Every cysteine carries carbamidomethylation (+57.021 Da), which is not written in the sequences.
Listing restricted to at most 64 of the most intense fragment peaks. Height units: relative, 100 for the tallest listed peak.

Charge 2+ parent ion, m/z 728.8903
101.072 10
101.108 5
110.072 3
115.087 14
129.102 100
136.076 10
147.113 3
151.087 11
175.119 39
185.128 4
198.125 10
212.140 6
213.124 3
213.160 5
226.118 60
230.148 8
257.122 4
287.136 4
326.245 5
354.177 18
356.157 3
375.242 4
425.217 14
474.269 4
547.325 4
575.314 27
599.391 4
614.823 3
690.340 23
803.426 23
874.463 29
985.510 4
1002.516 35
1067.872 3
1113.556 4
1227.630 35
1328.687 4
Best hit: KTPQQALDTAVER (prob. 99%)
Formula: C61H105N19O22; Calculated monoisotopic mass: 1455.7682 Da; Bond coverage: 9 of 12; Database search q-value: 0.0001; From protein: sn-glycerol-3-phosphate-binding periplasmic protein UgpB (ugpB, P0AG81); Species: Escherichia coli
Fragment matches:
101.072 10 imm(Q)
101.108 5 a1
110.072 3 ?
115.087 14 ?
129.102 100 ?
136.076 10 ?
147.113 3 ?
151.087 11 ?
175.119 39 y1
185.128 4 int. AL
198.125 10 int. PQ-CO
212.140 6 b2-H2O
213.124 3 b2-NH3
213.160 5 ?
226.118 60 int. PQ
230.148 8 b2
257.122 4 int. QQ
287.136 4 y2-NH3
326.245 5 ?
354.177 18 int. PQQ
356.157 3 ?
375.242 4 ?
425.217 14 int. PQQA
474.269 4 y4
547.325 4 ?
575.314 27 y5
599.391 4 ?
614.823 3 ?
690.340 23 y6
803.426 23 y7
874.463 29 y8
985.510 4 ?
1002.516 35 y9
1067.872 3 ?
1113.556 4 y10-NH3
1227.630 35 y11
1328.687 4 y12

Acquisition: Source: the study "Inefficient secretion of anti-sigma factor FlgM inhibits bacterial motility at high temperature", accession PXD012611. organism=Escherichia coli. Conditions of this sample: run type: fraction series; material: cells; pool: peptides of all growth temperatures (37°C and 42°C); extract: high pH reversed-phase peptide fraction. The peptides come from proteins digested with trypsin. Data acquired on Q Exactive.